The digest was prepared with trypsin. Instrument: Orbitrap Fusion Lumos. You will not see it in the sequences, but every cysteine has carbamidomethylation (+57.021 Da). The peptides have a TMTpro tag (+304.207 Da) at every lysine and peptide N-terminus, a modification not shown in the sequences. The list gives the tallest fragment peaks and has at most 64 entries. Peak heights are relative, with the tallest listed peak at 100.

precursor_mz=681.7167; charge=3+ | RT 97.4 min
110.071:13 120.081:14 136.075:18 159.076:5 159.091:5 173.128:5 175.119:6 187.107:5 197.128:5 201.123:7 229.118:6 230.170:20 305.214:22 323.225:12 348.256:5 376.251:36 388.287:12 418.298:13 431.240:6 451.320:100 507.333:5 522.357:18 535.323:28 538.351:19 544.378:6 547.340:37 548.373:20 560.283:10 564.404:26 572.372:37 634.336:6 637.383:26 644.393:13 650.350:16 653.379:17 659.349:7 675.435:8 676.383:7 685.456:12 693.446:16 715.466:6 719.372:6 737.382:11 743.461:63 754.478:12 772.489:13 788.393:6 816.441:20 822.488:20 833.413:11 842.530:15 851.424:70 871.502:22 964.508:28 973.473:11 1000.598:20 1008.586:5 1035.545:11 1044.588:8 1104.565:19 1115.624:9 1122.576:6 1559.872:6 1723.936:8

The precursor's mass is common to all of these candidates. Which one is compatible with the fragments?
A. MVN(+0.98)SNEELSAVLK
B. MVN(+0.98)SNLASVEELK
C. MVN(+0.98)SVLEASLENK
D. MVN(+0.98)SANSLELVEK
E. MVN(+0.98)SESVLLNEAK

B

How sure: 99%
Annotation: 451.32 = y1, 564.40 = y2, 693.45 = y3, 822.49 = y4, 1008.59 = y6, 535.32 = b2, 650.35 = b3, 737.38 = b4, 851.42 = b5, 964.51 = b6, 1035.55 = b7, 1122.58 = b8, 675.44 = y3-H2O, 719.37 = b4-H2O, 833.41 = b5-H2O, 1104.57 = b8-H2O, 507.33 = a2, 305.21 = tag ion